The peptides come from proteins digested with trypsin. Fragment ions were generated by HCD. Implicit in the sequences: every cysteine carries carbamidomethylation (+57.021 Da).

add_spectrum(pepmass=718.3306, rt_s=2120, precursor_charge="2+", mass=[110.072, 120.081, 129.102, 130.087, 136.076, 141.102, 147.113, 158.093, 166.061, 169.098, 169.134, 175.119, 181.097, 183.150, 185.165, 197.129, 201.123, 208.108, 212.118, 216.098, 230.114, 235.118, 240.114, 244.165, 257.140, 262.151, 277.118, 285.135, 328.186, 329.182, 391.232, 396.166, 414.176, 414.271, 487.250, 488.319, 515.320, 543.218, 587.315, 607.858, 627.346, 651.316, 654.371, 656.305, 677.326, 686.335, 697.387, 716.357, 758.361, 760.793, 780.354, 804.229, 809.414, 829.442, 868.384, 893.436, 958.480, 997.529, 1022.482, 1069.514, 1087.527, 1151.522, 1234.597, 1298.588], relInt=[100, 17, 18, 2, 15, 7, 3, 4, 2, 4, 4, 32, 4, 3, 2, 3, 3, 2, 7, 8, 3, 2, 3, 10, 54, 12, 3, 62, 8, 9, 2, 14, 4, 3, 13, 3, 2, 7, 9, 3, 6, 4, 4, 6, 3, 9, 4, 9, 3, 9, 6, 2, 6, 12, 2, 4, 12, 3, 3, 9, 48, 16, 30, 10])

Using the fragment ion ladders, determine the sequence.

The precursor at m/z 718.3306 with charge 2+ has a neutral mass of 1434.647 Da.

From the C-terminus, the y series, with water plus one proton (19.018) as its origin:
y1 175.119: +156.101 = R
y? 651.316: +476.197 = an open gap
y? 780.354: +129.038 = E
y? 893.436: +113.082 = L/I
y? 1022.482: +129.046 = E
y? 1151.522: +129.040 = E
y? 1298.588: +147.066 = F
Difference between MH+ and the last y ion: 137.07 = H

The b ladder begins at 1.007 (a proton) and is read from the N-terminus:
b2 285.135: +284.128 = tentatively F + H, order unknown
b3 414.176: +129.041 = E
b4 543.218: +129.042 = E
b5 656.305: +113.087 = L/I

That gives HFEELE{476.197}R; these steps do not settle the rest. Read L as L or I.

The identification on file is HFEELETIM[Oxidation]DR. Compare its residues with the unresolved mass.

476.197 = TIM[Oxidation]D (calculated 476.194)
Total: 1434.645 Da calculated, 1434.647 Da from the precursor.

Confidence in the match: very strong
Fragment matches: y1 +R 175.119; y5 651.316; y6 +E 780.354; y7 +L 893.436; y8 +E 1022.482; y9 +E 1151.522; y10 +F 1298.588; b2 +HF 285.135; b3 +E 414.176; b4 +E 543.218; b5 +L 656.305; y1-NH3 158.093; y5-CH4SO 587.315; y6-CH4SO 716.357; y7-CH4SO 829.442; y8-CH4SO 958.480; y9-CH4SO 1087.527; y10-CH4SO 1234.597; b3-H2O 396.166; b7-H2O 868.384; a2 257.140; int. FE 277.118; immonium H 110.072; immonium F 120.081